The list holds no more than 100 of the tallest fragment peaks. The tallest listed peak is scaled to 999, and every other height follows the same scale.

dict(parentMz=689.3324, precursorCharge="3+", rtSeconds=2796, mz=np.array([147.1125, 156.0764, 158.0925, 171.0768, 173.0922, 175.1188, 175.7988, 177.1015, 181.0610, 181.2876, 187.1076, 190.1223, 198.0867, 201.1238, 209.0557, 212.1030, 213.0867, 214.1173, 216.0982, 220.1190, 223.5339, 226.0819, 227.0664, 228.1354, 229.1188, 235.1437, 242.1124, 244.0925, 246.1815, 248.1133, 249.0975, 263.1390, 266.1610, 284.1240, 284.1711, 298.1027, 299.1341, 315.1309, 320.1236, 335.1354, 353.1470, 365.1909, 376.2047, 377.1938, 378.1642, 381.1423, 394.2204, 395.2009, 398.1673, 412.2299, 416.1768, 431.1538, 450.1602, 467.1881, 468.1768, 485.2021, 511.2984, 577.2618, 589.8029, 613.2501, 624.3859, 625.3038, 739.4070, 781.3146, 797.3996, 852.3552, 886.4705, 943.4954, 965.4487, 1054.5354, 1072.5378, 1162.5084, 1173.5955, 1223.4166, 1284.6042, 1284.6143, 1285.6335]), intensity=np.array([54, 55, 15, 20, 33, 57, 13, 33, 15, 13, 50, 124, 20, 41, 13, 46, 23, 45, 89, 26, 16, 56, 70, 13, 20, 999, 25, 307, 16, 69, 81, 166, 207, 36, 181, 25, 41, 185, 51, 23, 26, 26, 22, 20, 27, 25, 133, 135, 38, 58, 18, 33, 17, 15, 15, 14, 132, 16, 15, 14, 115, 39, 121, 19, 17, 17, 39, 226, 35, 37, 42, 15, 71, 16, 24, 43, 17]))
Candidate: YVDQATSQTEGFDIVQHK
Conf.: 99%
Alternatives: none in contention
PTMs: none | Calculated monoisotopic mass: 2064.9752 Da | Error: +0.1 ppm | Share of listed intensity explained: 71% | Protein's organism: Priestia megaterium | Measured neutral mass: 2064.975 Da
Explained peaks: {"147.11": "y1", "173.09": "AT internal", "198.09": "SQ-H2O internal", "201.12": "DI-CO internal", "216.10": "SQ internal", "228.14": "VQ internal", "229.12": "DI internal", "235.14": "a2", "244.09": "DQ internal", "263.14": "b2", "266.16": "y2-H2O", "284.17": "y2", "315.13": "DQA internal", "320.12": "GFD internal", "365.19": "VQH internal", "378.16": "b3", "394.22": "y3-H2O", "395.20": "y3-NH3", "412.23": "y3", "416.18": "DQAT internal", "511.30": "y4", "577.26": "b5", "624.39": "y5", "739.41": "y6", "886.47": "y7", "943.50": "y8", "1054.54": "y9-H2O", "1072.54": "y9", "1162.51": "b11-H2O", "1173.60": "y10", "1284.61": "y11-NH3"}

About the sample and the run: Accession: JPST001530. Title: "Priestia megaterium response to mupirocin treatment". The sample derives from Priestia megaterium NBRC 15308 = ATCC 14581. The sample: strain: NBRC 15308 (ATCC 14581). The digesting enzyme was trypsin. The measurements were made on Q Exactive.